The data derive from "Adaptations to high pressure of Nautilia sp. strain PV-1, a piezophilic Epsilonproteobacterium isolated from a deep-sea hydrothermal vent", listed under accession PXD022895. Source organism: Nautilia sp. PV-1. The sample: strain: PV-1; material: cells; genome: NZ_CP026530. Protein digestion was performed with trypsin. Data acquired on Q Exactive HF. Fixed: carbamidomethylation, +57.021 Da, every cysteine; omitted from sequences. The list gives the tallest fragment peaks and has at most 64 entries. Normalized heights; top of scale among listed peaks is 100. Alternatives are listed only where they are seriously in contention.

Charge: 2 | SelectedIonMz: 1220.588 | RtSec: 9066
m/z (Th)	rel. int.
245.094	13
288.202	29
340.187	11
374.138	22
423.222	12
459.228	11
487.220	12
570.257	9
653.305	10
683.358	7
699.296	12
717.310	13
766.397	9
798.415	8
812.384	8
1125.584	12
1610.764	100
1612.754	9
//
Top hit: M(+15.99)PELTELPGSEDYIEGIFDLR (0.90)
Intensity explained: 91% | Measured neutral mass: 2439.161 Da
Fragment annotation: 288.202 y2, 1125.584 y9, 1610.764 y14, 245.094 b2, 374.138 b3, 487.220 b4, 717.310 b6, 423.222 b4-CH4SO, 570.257 b5-H2O, 699.296 b6-H2O, 766.397 b7-CH4SO, 812.384 b7-H2O, 459.228 a4, 340.187 PEL internal, 683.358 PELTEL internal